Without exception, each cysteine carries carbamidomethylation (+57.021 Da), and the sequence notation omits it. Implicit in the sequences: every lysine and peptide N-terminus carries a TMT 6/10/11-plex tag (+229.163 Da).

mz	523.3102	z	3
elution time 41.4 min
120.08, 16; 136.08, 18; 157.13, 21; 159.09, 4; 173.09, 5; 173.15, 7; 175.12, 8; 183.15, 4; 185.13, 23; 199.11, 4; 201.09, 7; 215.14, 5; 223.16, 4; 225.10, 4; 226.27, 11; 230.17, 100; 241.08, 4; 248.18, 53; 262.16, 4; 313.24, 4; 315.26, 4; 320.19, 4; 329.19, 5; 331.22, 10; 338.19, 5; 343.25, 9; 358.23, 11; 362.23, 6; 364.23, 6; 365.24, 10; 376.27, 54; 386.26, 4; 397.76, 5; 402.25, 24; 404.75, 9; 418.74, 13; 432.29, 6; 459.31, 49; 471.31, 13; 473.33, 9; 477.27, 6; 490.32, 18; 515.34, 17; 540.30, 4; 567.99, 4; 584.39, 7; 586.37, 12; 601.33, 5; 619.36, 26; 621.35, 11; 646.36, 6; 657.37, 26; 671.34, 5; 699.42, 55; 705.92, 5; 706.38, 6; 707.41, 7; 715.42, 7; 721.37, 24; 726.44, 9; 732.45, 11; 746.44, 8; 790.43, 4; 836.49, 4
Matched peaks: 376.27 = y1 +K, 490.32 = y2 +N, 619.36 = y3 +E, 732.45 = y4 +L, 358.23 = b1 +Q, 471.31 = b2 +L, 699.42 = b4 +LD, 836.49 = b5 +H, 418.74 = b5²⁺, 715.42 = y4-NH3, 540.30 = y7-H2O²⁺, 230.17 = cleaved tag
Peptide candidates:
1. QLLDHLENK [secure]
Modified residues: only the fixed ones | Elemental formula: C64[13C]8H120N16[15N]2O20 | Monoisotopic mass: 1566.9135 Da | Precursor error: -3.0 ppm | Explained intensity: 37% | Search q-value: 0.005 | Species: Homo sapiens | Neutral mass: 1566.909 Da | Order not fixed by the main ion series: L3-D4

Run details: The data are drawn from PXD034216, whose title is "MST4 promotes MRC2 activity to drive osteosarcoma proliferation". The sample is from Homo sapiens. Conditions of this sample: strain: SaOS-2; material: osteosarcoma cells; tmt mix: MST4 overexpression and empty vector control, three replicates each. Digestion was done with trypsin. The fragmentation method was HCD, and the measurements were made on Orbitrap Fusion.